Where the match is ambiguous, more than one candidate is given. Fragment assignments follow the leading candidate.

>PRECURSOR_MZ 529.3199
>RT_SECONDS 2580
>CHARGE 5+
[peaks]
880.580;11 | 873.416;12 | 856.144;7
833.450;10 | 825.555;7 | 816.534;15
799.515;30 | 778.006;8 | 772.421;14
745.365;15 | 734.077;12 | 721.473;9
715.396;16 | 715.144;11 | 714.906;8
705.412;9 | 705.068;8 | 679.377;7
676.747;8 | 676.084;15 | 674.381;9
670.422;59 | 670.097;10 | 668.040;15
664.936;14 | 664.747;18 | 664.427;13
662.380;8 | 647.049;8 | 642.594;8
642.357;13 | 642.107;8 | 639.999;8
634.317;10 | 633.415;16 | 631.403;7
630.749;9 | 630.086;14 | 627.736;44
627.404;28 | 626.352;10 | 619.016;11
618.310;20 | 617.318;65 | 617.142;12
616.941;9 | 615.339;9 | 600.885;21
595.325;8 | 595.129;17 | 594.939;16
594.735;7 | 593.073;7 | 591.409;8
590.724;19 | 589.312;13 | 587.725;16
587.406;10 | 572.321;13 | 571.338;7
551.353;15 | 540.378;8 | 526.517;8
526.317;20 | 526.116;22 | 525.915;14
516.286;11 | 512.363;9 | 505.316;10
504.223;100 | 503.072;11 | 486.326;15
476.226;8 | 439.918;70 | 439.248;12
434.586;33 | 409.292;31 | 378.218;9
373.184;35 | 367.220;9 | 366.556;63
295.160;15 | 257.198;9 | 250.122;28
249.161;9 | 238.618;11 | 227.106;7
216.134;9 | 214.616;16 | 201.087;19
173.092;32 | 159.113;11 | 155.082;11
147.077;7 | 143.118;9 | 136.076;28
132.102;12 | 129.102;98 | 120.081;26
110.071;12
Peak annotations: 250.122 (y2+ +KC), 378.218 (y3+ +K), 551.353 (y9++), 600.885 (y10++ +V), 664.936 (y11++ +K), 721.473 (y12++ +L), 778.006 (y13++ +I), 590.724 (y15+++ +SK), 633.415 (y16+++ +Q), 676.084 (y17+++ +Q), 373.184 (b3+ +SRE), 504.223 (b4+ +M), 617.318 (b5+ +L), 745.365 (b6+ +Q), 873.416 (b7+ +Q), 647.049 (b16+++), 476.226 (a4+), 589.312 (a5+), 525.915 (precursor-NH3^5), 526.116 (precursor-NH3^5 isotope), 526.317 (precursor-NH3^5 2nd isotope), 526.517 (precursor-NH3^5 3rd isotope)
Top hit: SREMLQQSKILKVIRKNLVKKC
Estimated confidence: low, 50%
Other candidates: SREMLQQSKILKVIRKNIVKKC (low, 50%)
Leucine and isoleucine cannot be told apart here.
Observed mass: 2641.563 Da

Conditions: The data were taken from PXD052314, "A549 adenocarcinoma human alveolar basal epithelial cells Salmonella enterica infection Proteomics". The study covers Escherichia coli and Homo sapiens. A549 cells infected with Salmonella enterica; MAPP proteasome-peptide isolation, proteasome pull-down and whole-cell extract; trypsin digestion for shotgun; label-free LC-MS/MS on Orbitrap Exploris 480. Recorded for this sample: strain: A549; material: cells. The samples were not digested with a protease. Spectra were acquired by HCD fragmentation; the instrument was Orbitrap Exploris 480.